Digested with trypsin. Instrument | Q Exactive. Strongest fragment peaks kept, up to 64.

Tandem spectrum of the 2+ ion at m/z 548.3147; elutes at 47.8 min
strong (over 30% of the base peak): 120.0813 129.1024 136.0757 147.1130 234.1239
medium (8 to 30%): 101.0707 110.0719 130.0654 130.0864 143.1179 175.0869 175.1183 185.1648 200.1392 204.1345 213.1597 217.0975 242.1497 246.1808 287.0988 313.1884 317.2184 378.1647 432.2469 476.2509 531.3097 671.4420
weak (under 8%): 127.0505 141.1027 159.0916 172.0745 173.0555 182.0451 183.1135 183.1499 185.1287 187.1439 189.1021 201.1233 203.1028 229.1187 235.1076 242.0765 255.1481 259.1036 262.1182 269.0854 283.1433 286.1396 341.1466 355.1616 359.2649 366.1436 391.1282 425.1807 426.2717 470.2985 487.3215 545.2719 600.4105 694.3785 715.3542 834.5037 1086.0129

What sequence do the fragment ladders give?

Precursor: m/z 548.3147; charge: 2+; neutral mass: 1094.615 Da.

y fragments, read from the C-terminus, starting with one water and one proton (19.018):
y1 147.1130: +128.0952 = K
y2 246.1808: +99.0678 = V
y3 359.2649: +113.0841 = L/I
y4 487.3215: +128.0566 = Q
y5 600.4105: +113.0890 = L/I
y6 671.4420: +71.0315 = A
y7 834.5037: +163.0617 = Y
Last y ion to MH+: 261.12 = tentatively F + N, order unknown

Series: b; read from: N-terminus; start: a proton (1.007):
b2 262.1182: +261.1109 = tentatively F + N, order unknown
b3 425.1807: +163.0625 = Y

The steps fix [261.1109]YALQLVK, where a mass stands for residues that they leave open. Mass does not tell L from I, so L stands for either.

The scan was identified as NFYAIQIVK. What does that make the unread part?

NF accounts for the 261.1109 gap (calc. 261.111).
Whole peptide: calculated 1094.612 Da, measured 1094.615.

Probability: 99%
Fragment ions: 101.0707 = Q immonium, 120.0813 = F immonium, 129.1024 = y1-H2O, 130.0864 = y1-NH3, 136.0757 = Y immonium, 147.1130 = y1, 185.1287 = int AI, 185.1648 = int IV-CO, 213.1597 = int IV, 234.1239 = a2, 235.1076 = int YA, 242.1497 = int IQ, 246.1808 = y2, 262.1182 = b2, 313.1884 = int AIQ, 359.2649 = y3, 425.1807 = b3, 426.2717 = int AIQI, 470.2985 = y4-NH3, 476.2509 = int YAIQ, 487.3215 = y4, 600.4105 = y5, 671.4420 = y6, 834.5037 = y7